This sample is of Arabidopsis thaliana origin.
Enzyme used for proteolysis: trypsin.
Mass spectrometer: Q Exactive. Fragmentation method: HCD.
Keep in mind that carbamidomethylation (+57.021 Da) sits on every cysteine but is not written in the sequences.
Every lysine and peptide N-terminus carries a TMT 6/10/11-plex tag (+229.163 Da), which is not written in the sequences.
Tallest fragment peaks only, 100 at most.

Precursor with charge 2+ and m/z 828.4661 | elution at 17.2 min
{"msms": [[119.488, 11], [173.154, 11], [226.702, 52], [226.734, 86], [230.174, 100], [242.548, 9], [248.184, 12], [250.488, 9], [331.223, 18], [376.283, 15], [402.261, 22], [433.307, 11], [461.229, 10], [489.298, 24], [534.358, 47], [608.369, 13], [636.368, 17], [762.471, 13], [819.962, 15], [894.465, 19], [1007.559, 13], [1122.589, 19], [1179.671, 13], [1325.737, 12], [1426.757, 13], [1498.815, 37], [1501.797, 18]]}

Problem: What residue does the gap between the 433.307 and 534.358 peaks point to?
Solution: Taking the difference yields 101.051, in agreement with threonine (T), residue mass 101.048.

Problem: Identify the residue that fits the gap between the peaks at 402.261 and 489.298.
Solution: A gap of 87.037 fits serine (S), residue mass 87.032.

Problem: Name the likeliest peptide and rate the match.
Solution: TASFSGNIDTGK (confidence 99%)

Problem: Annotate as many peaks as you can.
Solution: 376.283: y1 +K, 433.307: y2 +G, 534.358: y3 +T, 762.471: y5 +ID, 331.223: b1 +T, 402.261: b2 +A, 489.298: b3 +S, 636.368: b4 +F, 894.465: b7 +SGN, 1007.559: b8 +I, 1122.589: b9 +D, 608.369: a4, 819.962: parent-NH3++, 230.174: intact tag

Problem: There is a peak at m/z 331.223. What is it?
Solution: Identity of m/z 331.223: b1 - the first residue (T), charge 1+.

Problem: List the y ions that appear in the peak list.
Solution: y1, y2, y3 and y5.

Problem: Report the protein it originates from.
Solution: Uncharacterized protein T2E22.5 (T2E22.5, Q9C7B4), residues 425 to 436 (other genes whose proteins hold it: 4).